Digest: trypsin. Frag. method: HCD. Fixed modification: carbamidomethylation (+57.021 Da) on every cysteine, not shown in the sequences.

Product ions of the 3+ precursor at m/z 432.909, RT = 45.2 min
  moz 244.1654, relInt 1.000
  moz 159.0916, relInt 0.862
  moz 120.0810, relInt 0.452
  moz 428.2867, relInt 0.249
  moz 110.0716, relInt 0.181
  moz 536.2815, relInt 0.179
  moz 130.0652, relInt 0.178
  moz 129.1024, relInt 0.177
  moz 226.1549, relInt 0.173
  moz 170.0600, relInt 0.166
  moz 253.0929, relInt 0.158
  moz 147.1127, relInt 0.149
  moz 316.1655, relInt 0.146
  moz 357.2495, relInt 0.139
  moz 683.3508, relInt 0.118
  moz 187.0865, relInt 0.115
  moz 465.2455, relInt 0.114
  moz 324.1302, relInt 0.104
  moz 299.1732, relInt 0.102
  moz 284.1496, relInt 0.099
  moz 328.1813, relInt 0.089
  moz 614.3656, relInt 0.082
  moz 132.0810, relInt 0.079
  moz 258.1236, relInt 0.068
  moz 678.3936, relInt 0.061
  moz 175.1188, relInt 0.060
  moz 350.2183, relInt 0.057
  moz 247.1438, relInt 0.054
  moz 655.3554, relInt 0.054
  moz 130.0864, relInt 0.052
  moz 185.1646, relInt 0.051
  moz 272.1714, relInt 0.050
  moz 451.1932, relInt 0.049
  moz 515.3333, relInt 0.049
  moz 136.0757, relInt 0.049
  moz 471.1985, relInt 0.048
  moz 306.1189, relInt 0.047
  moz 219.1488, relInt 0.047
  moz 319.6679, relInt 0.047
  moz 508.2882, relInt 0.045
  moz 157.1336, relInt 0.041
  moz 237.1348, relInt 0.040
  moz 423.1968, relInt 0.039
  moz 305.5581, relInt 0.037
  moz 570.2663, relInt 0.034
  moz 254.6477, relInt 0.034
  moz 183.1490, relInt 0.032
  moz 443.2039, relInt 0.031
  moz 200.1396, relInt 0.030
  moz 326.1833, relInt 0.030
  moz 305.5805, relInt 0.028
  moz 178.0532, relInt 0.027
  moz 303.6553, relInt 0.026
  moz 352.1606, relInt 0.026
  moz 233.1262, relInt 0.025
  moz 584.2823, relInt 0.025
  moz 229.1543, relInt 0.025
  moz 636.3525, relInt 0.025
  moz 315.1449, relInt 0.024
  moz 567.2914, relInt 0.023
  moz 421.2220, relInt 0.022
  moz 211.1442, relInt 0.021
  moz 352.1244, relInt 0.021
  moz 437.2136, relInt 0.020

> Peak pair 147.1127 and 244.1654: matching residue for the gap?
gap=97.0527; residue=proline (P); residue mass=97.0528

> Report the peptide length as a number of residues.
11 residues long.

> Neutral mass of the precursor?
1295.705 Da. Working: subtract the proton mass 1.00728 from the m/z, then multiply by 3.

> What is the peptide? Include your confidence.
LVHDAFWALPK - 0.99

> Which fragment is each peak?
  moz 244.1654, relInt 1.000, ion y2
  moz 159.0916, relInt 0.862, ion imm W
  moz 120.0810, relInt 0.452, ion imm F
  moz 428.2867, relInt 0.249, ion y4
  moz 110.0716, relInt 0.181, ion imm H
  moz 536.2815, relInt 0.179, ion b5
  moz 130.0652, relInt 0.178, ion unknown
  moz 129.1024, relInt 0.177, ion y1-H2O
  moz 226.1549, relInt 0.173, ion y2-H2O
  moz 170.0600, relInt 0.166, ion unknown
  moz 253.0929, relInt 0.158, ion HD internal
  moz 147.1127, relInt 0.149, ion y1
  moz 316.1655, relInt 0.146, ion unknown
  moz 357.2495, relInt 0.139, ion y3
  moz 683.3508, relInt 0.118, ion b6
  moz 187.0865, relInt 0.115, ion unknown
  moz 465.2455, relInt 0.114, ion b4
  moz 324.1302, relInt 0.104, ion HDA internal
  moz 299.1732, relInt 0.102, ion y5-NH3++
  moz 284.1496, relInt 0.099, ion unknown
  moz 328.1813, relInt 0.089, ion unknown
  moz 614.3656, relInt 0.082, ion y5
  moz 132.0810, relInt 0.079, ion unknown
  moz 258.1236, relInt 0.068, ion WA internal
  moz 678.3936, relInt 0.061, ion unknown
  moz 175.1188, relInt 0.060, ion unknown
  moz 350.2183, relInt 0.057, ion b3
  moz 247.1438, relInt 0.054, ion unknown
  moz 655.3554, relInt 0.054, ion a6
  moz 130.0864, relInt 0.052, ion y1-NH3
  moz 185.1646, relInt 0.051, ion a2
  moz 272.1714, relInt 0.050, ion unknown
  moz 451.1932, relInt 0.049, ion unknown
  moz 515.3333, relInt 0.049, ion unknown
  moz 136.0757, relInt 0.049, ion unknown
  moz 471.1985, relInt 0.048, ion HDAF internal
  moz 306.1189, relInt 0.047, ion unknown
  moz 219.1488, relInt 0.047, ion unknown
  moz 319.6679, relInt 0.047, ion unknown
  moz 508.2882, relInt 0.045, ion a5
  moz 157.1336, relInt 0.041, ion unknown
  moz 237.1348, relInt 0.040, ion VH internal
  moz 423.1968, relInt 0.039, ion VHDA internal
  moz 305.5581, relInt 0.037, ion unknown
  moz 570.2663, relInt 0.034, ion unknown
  moz 254.6477, relInt 0.034, ion unknown
  moz 183.1490, relInt 0.032, ion LP-CO internal
  moz 443.2039, relInt 0.031, ion unknown
  moz 200.1396, relInt 0.030, ion unknown
  moz 326.1833, relInt 0.030, ion unknown
  moz 305.5805, relInt 0.028, ion unknown
  moz 178.0532, relInt 0.027, ion unknown
  moz 303.6553, relInt 0.026, ion unknown
  moz 352.1606, relInt 0.026, ion VHD internal
  moz 233.1262, relInt 0.025, ion b4++
  moz 584.2823, relInt 0.025, ion unknown
  moz 229.1543, relInt 0.025, ion unknown
  moz 636.3525, relInt 0.025, ion unknown
  moz 315.1449, relInt 0.024, ion unknown
  moz 567.2914, relInt 0.023, ion unknown
  moz 421.2220, relInt 0.022, ion unknown
  moz 211.1442, relInt 0.021, ion LP internal
  moz 352.1244, relInt 0.021, ion unknown
  moz 437.2136, relInt 0.020, ion unknown

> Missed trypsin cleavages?
Missed sites: 0.

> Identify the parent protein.
Basement membrane-specific heparan sulfate proteoglycan core protein (Hspg2, Q05793), residues 590 to 600.

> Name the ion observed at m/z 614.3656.
Peak m/z 614.3656 -> y5: the last 5 residues (WALPK), charge 1+.

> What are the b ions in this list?
b3, b4, b5 and b6.